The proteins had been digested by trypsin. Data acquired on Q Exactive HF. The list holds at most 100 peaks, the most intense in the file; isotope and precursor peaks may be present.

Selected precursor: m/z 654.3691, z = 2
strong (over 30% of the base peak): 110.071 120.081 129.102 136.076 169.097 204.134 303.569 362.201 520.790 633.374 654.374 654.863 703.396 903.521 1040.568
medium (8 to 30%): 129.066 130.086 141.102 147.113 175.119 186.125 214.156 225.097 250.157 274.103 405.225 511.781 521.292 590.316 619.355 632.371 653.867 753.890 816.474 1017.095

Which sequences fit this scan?
APVHSILLDSAGK 99%

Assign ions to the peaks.
* 147.113 = y1
* 204.134 = y2
* 362.201 = y4
* 590.316 = y6
* 703.396 = y7
* 816.474 = y8
* 903.521 = y9
* 1040.568 = y10
* 520.790 = y10^2
* 169.097 = b2
* 405.225 = b4
* 129.102 = y1-18
* 130.086 = y1-17
* 186.125 = y2-18
* 511.781 = y10-18^2
* 250.157 = b3-18
* 141.102 = a2
* 654.374 = p^2
* 129.066 = internal AG
* 225.097 = internal HS
* 274.103 = internal DSA
* 110.071 = imm. H
* 521.292 = y10^2 iso1

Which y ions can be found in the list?
y1, y2, y4, y6, y7, y8, y9 and y10.

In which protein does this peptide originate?
All-trans-retinol 13,14-reductase (RETSAT, E1BDK9), residues 317 to 329.